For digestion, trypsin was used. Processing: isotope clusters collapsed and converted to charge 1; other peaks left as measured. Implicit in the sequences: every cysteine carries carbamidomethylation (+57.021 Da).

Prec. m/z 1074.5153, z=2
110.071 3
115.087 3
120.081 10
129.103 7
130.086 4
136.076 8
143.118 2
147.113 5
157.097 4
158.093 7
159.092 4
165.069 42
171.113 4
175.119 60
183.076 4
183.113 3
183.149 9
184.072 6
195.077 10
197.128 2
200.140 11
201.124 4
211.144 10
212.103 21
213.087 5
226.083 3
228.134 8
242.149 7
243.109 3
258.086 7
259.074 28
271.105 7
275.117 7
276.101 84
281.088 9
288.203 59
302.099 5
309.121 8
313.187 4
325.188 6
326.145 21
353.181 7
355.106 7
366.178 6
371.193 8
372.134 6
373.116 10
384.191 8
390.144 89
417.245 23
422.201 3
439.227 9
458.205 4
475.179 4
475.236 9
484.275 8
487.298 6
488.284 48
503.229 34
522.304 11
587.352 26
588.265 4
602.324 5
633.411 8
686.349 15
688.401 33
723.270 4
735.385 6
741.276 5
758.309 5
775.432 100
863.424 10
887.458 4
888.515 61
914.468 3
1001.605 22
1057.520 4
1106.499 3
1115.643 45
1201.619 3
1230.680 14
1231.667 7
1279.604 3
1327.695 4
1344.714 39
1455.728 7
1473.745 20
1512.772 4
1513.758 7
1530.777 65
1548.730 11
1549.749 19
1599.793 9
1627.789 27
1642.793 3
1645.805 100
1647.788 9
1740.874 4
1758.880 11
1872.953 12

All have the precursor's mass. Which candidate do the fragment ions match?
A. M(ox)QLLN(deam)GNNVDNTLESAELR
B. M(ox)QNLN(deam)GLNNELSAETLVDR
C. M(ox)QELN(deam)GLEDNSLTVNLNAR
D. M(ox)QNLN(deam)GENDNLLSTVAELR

Answer: D, M(ox)QNLN(deam)GENDNLLSTVAELR.

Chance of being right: 99%
Peak annotations: VA-CO internal 143.118, y1-NH3 158.093, VA internal 171.113, y1 175.119, LS-H2O internal 183.113, NL-CO internal 200.140, LS internal 201.124, b2-CH4SO 212.103, NL internal 228.134, QN internal 243.109, b2-NH3 259.074, b2 276.101, y2 288.203, N(deam)GE internal 302.099, b3-CH4SO 326.145, b3-H2O 372.134, b3-NH3 373.116, b3 390.144, y3 417.245, a4 475.236, y4 488.284, b4 503.229, y5 587.352, y6 688.401, y7 775.432, y8 888.515, y9 1001.605, y10 1115.643, y11 1230.680, y12-NH3 1327.695, y12 1344.714, y13 1473.745, y14-H2O 1512.772, y14-NH3 1513.758, y14 1530.777, y15-H2O 1627.789, y15 1645.805, y16-H2O 1740.874, y16 1758.880